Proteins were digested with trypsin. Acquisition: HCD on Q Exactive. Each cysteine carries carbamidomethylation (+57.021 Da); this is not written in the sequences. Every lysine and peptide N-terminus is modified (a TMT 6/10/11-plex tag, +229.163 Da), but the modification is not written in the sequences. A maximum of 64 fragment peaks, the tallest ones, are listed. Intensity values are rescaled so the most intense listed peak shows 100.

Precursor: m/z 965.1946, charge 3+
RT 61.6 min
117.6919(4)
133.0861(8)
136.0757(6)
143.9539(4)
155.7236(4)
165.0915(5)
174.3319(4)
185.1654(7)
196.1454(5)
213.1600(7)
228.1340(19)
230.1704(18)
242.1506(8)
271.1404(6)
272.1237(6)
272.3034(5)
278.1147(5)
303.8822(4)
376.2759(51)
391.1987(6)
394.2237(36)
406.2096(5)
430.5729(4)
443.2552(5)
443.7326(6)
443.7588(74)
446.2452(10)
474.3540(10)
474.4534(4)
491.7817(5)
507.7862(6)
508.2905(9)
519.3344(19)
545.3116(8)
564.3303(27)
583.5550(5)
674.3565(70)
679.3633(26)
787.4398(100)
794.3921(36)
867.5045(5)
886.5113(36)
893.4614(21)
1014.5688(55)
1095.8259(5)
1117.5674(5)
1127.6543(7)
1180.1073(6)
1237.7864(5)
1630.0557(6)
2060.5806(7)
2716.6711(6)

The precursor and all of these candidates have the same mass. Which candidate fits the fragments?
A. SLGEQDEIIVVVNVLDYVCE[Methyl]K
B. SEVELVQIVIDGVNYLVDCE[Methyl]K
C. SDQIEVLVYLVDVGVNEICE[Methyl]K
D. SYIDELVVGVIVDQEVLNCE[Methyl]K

Candidate B.

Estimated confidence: probable, 90%
Ions assigned: 787.4398 b5, 674.3565 b4, 1014.5688 b7, 376.2759 y1, 886.5113 b6, 794.3921 y4, 679.3633 y3, 893.4614 y5, 228.1340 internal VQ, 519.3344 y2, 230.1704 tag ion, 446.2452 b2, 242.1506 internal QI, 545.3116 b3, 185.1654 internal LV-CO, 1127.6543 b8, 213.1600 internal LV, 271.1404 internal GVN, 391.1987 internal NYL, 136.0757 immonium Y, 272.1237 internal DGV, 278.1147 internal NY